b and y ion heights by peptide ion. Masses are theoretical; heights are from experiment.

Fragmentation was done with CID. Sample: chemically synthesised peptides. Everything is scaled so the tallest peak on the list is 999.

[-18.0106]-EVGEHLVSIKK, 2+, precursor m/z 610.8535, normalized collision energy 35
275.208   160 "y2",
324.161   20 "b6++",
388.292   60 "y3",
412.771   350 "y7++",
475.324   609 "y4",
477.293   20 "y8++",
505.803   330 "y9++",
534.231   529 "b5",
537.801   20 "b10++",
574.392   480 "y5",
647.315   609 "b6",
687.476   410 "y6",
746.383   999 "b7",
824.535   270 "y7",
833.415   170 "b8",
946.499   170 "b9",
1074.594   490 "b10"

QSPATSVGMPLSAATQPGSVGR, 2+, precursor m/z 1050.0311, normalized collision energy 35
331.209   20 "y3",
572.267   819 "b6",
671.336   30 "b7",
700.374   100 "y7",
728.357   20 "b8",
801.421   130 "y8",
807.917   10 "y17++",
858.441   40 "y18++",
859.398   170 "b9",
872.458   140 "y9",
942.486   370 "y20++",
943.496   120 "y10",
956.451   20 "b10",
986.002   50 "y21++",
1030.528   130 "y11",
1069.535   30 "b11",
1143.612   20 "y12",
1156.567   30 "b12",
1227.604   40 "b13",
1240.664   999 "y13",
1298.641   60 "b14",
1371.705   90 "y14",
1399.689   50 "b15",
1428.726   370 "y15",
1527.747   330 "b16",
1614.827   70 "y17",
1715.875   30 "y18",
1867.922   30 "b20"

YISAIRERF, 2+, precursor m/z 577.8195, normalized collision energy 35
277.155   246 "b2",
304.169   41 "y4++",
322.187   479 "y2",
352.708   14 "b6++",
360.711   41 "y5++",
364.187   41 "b3",
396.230   68 "y6++",
417.229   68 "b7++",
435.224   68 "b4",
439.746   178 "y7++",
451.230   178 "y3",
495.280   999 "b8++",
496.288   137 "y8++",
548.308   164 "b5",
607.331   27 "y4",
704.409   192 "b6",
720.415   41 "y5",
791.452   27 "y6",
833.452   534 "b7",
878.484   150 "y7"

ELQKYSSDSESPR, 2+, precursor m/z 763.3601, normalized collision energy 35
272.172   40 "y2",
359.204   140 "y3",
371.193   50 "b3",
488.246   30 "y4",
499.287   40 "b4",
575.278   490 "y5",
578.267   170 "y10++",
627.778   30 "b11++",
642.297   130 "y11++",
662.351   140 "b5",
690.305   90 "y6",
698.839   150 "y12++",
749.383   70 "b6",
777.337   180 "y7",
836.415   20 "b7",
864.369   839 "y8",
951.442   200 "b8",
1027.433   999 "y9",
1155.528   240 "y10",
1167.516   60 "b10",
1254.548   40 "b11",
1283.586   10 "y11"

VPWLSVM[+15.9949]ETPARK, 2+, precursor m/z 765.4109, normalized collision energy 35
383.208   118 "b3",
471.304   353 "y4",
496.292   147 "b4",
517.769   59 "y9++",
572.352   235 "y5",
574.311   88 "y10++",
583.324   59 "b5",
667.350   441 "y11++",
682.392   88 "b6",
692.358   264 "b12++",
701.394   558 "y6",
715.877   999 "y12++",
829.428   59 "b7",
848.429   235 "y7",
947.498   147 "y8",
958.470   118 "b8",
1034.530   558 "y9",
1059.518   118 "b9",
1147.614   235 "y10",
1333.693   176 "y11",
1383.709   59 "b12"